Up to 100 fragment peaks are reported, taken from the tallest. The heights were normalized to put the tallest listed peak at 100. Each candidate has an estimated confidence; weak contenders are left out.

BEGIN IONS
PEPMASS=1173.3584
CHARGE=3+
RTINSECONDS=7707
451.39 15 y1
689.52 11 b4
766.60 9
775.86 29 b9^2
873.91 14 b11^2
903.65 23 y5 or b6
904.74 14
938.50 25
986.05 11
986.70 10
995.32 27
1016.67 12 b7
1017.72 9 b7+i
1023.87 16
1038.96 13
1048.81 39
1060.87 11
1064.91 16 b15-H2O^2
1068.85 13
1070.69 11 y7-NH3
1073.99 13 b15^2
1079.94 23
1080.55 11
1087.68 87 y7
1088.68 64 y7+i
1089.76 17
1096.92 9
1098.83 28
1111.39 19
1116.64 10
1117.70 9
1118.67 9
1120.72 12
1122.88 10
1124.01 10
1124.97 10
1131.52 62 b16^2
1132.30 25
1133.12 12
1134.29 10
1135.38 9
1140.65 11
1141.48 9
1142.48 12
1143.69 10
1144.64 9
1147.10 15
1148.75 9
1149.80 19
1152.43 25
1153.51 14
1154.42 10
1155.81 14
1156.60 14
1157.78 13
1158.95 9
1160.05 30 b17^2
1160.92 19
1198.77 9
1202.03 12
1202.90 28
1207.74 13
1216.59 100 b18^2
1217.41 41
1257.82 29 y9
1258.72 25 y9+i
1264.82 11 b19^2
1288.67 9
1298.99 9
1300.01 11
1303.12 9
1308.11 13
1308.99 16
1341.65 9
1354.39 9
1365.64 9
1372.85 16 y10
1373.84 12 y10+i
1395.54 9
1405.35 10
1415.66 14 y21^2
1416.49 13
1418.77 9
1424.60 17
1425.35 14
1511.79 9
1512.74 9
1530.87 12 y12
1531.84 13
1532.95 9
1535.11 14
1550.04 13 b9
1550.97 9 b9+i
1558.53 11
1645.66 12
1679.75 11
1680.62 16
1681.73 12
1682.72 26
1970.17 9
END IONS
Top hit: (tmtpro)-VLGDTLLTK(tmtpro)PVEISADGLPSPNQLK(tmtpro) [secure]
Modifications: a TMTpro tag on the N-terminus, a TMTpro tag on K9 and a TMTpro tag on K25
Molecular formula: C140[13C]21H272N32[15N]6O47
Calculated mass: 3517.0589 Da
Precursor error: -1.6 ppm
Intensity explained: 38%
Bonds covered: 11 of 24
Protein match: 1-phosphatidylinositol 4,5-bisphosphate phosphodiesterase gamma-1 (PLCG1, P19174)
Location: 432-456
Protein's organism: Homo sapiens
Measured neutral mass: 3517.053 Da
Order taken from the database: V1-D4, T5-L7, T8-K9, P10-V11, E12-I13, S14-A15, S20-L24

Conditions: Biological source: Homo sapiens. HEK293T cells were subjected to Torin1 treatment or withdrawal of single amino acids, and newly synthesized proteins were labelled with azidohomoalanine, enriched on streptavidin and quantified by TMTpro 16plex. Experimental condition: strain: HEK293T; material: cultured cells; extract: AHA-labelled newly synthesized proteins, streptavidin enrichment. For digestion, trypsin was used. The peptide ions were fragmented by CID; the mass spectrometer was Orbitrap Fusion Lumos. Fragment tolerance: 0.5 m/z.